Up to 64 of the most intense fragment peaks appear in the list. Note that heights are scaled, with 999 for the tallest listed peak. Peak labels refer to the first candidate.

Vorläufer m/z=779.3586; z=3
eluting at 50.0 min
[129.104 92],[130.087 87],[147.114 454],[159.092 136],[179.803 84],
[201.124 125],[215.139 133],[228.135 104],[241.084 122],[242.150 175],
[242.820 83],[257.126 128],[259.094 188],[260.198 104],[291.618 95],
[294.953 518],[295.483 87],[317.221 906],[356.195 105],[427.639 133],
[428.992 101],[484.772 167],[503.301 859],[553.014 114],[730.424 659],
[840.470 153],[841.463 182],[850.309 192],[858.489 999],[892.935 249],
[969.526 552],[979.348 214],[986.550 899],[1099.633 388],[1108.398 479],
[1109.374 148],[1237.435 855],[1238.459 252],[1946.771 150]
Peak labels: 858.489 = y7; 317.221 = y3; 986.550 = y8; 503.301 = y4; 1237.435 = b11; 730.424 = y6; 969.526 = y8-NH3; 1108.398 = b10; 147.114 = y1; 1099.633 = y9; 979.348 = b9; 850.309 = b8; 259.094 = internal-EE; 841.463 = y7-NH3; 242.150 = internal-LQ; 159.092 = immonium W; 257.126 = internal-QQ; 241.084 = internal-EE-H2O; 356.195 = internal-QNL; 260.198 = y2; 228.135 = internal-NL; 129.104 = y1-H2O; 130.087 = y1-NH3
Peptide: AAGM[Oxidation]NMEEEEELQQNLWGLK (prob. 50%) / AAGMNM[Oxidation]EEEEELQQNLWGLK (prob. 50%)
Same sequence; the site is what is uncertain.
Protein match: Translation initiation factor eIF2B subunit epsilon (EIF2B5, Q13144)

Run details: Organism of origin: Homo sapiens. Proteins were cut into peptides with trypsin. The peptide ions were fragmented by HCD.